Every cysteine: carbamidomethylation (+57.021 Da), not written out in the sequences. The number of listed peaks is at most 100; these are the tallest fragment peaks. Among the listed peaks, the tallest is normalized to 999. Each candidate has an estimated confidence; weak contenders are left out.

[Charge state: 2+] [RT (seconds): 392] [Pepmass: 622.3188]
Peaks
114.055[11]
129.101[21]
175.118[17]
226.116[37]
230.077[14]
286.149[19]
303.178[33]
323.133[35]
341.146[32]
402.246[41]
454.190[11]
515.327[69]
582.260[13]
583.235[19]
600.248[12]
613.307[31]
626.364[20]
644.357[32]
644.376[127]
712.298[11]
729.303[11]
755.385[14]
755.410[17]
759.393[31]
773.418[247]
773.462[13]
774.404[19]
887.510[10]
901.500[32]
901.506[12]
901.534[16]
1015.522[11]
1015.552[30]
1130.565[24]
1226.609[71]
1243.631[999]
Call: [Acetyl]-ADNKEELVQR - 0.99
Modifications: acetylation on the N-terminus
Mass error: +2.1 ppm
Matched intensity: 81%
Backbone bonds with an ion: 9 of 9
Source protein: 14-3-3-like protein (FTT-2, A0A0K0DYN8)
Protein's organism: Strongyloides stercoralis
Fragment annotation:
- 175.118: y1
- 303.178: y2
- 402.246: y3
- 515.327: y4
- 644.376: y5
- 773.418: y6
- 901.506: y7
- 1015.552: y8
- 1130.565: y9
- 114.055: b1
- 729.303: b6
- 286.149: y2-NH3
- 626.364: y5-H2O
- 755.410: y6-H2O
- 454.190: b4-NH3
- 582.260: b5-H2O
- 583.235: b5-NH3
- 613.307: precursor-H2O²⁺
- 1243.631: precursor

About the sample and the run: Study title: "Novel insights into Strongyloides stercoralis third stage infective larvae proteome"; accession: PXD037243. Sample organism: Strongyloides stercoralis. The protein sample was treated with trypsin for digestion. The instrument in this experiment was TripleTOF 5600.